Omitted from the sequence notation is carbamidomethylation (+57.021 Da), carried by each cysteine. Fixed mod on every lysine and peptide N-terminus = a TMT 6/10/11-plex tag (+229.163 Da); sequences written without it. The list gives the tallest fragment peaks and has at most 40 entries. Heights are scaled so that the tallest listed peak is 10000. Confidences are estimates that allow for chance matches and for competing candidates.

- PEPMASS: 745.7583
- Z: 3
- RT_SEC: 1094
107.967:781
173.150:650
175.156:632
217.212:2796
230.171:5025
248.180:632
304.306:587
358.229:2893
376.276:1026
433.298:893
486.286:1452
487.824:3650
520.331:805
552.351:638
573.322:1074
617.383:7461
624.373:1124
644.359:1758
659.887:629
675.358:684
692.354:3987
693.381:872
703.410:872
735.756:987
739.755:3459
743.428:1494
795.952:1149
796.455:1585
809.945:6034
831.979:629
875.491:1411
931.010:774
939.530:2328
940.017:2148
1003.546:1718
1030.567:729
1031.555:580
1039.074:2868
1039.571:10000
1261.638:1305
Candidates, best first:
#1 QQSAVSSAGSEKPSGK 99%
Modified residues: only the fixed ones
Chemical formula: C86[13C]12H166N23[15N]3O32
Mass error: +2.5 ppm
Matched intensity: 60%
Species: Rattus norvegicus
Precursor neutral mass: 2234.253 Da
Order not shown by the fragments: G9-S10
Fragment ions: intact tag (230.171), b1 (358.229), y1 (376.276), y2 (433.298), b2 (486.286), y5²⁺ (487.824), y3 (520.331), y6²⁺ (552.351), b3 (573.322), y4 (617.383), y8²⁺ (624.373), b4 (644.359), y9²⁺ (659.887), y10²⁺ (703.410), precursor-H2O³⁺ (739.755), b5 (743.428), y12²⁺ (796.455), b12²⁺ (809.945), y13²⁺ (831.979), y14²⁺ (875.491), y15-NH3²⁺ (931.010), y15²⁺ (939.530), b11 (1261.638)

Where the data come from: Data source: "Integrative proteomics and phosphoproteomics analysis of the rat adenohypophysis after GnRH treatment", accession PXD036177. The sample was taken from Rattus norvegicus. Enzyme used for proteolysis: trypsin. MS/MS on Q Exactive HF, fragmentation by HCD.